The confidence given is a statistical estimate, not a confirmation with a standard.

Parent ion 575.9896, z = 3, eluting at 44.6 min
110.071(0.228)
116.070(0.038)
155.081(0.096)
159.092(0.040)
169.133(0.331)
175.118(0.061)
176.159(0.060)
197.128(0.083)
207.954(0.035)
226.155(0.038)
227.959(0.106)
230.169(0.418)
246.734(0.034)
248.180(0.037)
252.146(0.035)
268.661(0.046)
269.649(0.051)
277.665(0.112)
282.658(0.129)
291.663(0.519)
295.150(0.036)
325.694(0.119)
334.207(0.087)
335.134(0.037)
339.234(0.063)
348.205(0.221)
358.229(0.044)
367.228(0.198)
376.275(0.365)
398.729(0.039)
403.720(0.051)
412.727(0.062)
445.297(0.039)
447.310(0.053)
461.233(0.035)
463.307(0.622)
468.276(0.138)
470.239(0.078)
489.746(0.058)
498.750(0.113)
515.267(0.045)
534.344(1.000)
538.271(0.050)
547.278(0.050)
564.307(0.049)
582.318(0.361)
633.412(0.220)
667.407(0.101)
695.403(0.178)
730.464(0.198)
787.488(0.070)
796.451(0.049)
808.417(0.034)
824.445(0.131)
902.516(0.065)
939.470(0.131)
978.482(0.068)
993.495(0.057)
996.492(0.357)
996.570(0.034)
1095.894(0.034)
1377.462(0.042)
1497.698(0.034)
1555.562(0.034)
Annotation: {"y1 +K[TMT6plex]": 376.275, "y2 +S": 463.307, "y3 +A": 534.344, "y4 +V": 633.412, "y5 +P": 730.464, "y6 +G": 787.488, "y7 +D": 902.516, "b1 +[TMT6plex]-H": 367.228, "b2 +T": 468.276, "b3 +N": 582.318, "b3++": 291.663, "b4 +L": 695.403, "b4++": 348.205, "b5 +E": 824.445, "b5++": 412.727, "b6 +D": 939.470, "b6++": 470.239, "b7 +G": 996.492, "b7++": 498.750, "b8++ +P": 547.278, "y2-H2O": 445.297, "b3-H2O": 564.307, "b3-H2O++": 282.658, "b5-H2O++": 403.720, "b6-H2O++": 461.233, "b7-H2O": 978.482, "b7-H2O++": 489.746, "b8-H2O++": 538.271, "a1": 339.234, "a4": 667.407, "a5": 796.451, "int GP": 155.081, "int PV-CO": 169.133, "int PV": 197.128, "H immonium": 110.071, "whole tag": 230.169}
Plausible peptides:
1. [TMT6plex]-HTNLEDGPVASK[TMT6plex], probability 99%
Modifications: a TMT 6/10/11-plex tag on the N-terminus and a TMT 6/10/11-plex tag on K12; Theoretical neutral mass: 1724.9463 Da; Intensity explained: 83%; Cleavages seen: 11 of 11; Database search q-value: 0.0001; Neutral mass: 1724.947 Da

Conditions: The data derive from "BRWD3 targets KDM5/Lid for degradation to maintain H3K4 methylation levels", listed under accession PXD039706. The origin of the sample is Drosophila melanogaster. Sample conditions: material: embryos; time: 18-24 h after egg laying; extract: anti-HA immunoprecipitation; mixed conditions: BRWD3-HA IP and Oregon-R control IP, 3 replicates each. Proteins were cut into peptides with trypsin. The instrument was Orbitrap Fusion, and the fragmentation method was HCD.